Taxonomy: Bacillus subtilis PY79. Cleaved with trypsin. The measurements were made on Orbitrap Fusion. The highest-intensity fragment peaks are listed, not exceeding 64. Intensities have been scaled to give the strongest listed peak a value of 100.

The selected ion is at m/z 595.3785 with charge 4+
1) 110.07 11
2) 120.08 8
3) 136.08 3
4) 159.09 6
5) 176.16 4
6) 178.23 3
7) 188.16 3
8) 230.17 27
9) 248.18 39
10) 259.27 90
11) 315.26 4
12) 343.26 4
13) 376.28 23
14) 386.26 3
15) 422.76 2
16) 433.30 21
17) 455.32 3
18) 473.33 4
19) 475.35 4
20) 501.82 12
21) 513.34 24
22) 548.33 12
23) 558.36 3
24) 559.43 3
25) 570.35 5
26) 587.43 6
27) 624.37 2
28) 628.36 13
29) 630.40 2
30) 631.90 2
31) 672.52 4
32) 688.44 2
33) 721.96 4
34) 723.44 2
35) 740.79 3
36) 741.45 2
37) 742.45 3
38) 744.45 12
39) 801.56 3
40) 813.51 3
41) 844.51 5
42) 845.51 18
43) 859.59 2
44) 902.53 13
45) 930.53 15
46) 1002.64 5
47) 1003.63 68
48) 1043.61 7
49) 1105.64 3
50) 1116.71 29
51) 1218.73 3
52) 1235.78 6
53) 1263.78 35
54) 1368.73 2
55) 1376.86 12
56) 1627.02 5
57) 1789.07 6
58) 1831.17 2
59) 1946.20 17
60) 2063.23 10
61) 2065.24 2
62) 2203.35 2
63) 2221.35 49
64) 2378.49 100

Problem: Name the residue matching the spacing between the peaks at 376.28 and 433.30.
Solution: They sit 57.02 apart, and that matches glycine (G) (residue mass 57.02).

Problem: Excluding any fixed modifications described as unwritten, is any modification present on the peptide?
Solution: Yes, namely a TMT 6/10/11-plex tag on the N-terminus, a TMT 6/10/11-plex tag on K1, a TMT 6/10/11-plex tag on K10, deamidation on N11 and a TMT 6/10/11-plex tag on K13.

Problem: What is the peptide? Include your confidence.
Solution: [TMT6plex]-K[TMT6plex]ITSDIFIPK[TMT6plex]N[Deamidated]GK[TMT6plex] - 99%

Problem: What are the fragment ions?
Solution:
- 120.08: immonium F
- 230.17: intact tag
- 376.28: y1
- 433.30: y2
- 501.82: y5++
- 548.33: y3
- 558.36: y6++
- 559.43: a1
- 570.35: internal PK[TMT6plex]N[Deamidated]
- 587.43: b1
- 631.90: y7++
- 672.52: a2
- 688.44: y8++
- 801.56: b3
- 1002.64: y5
- 1003.63: b5
- 1116.71: b6
- 1235.78: a7
- 1263.78: b7
- 1376.86: b8
- 1831.17: b10
- 1946.20: b11
- 2378.49: parent

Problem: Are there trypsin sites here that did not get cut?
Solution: 2 missed: after K1 and K10.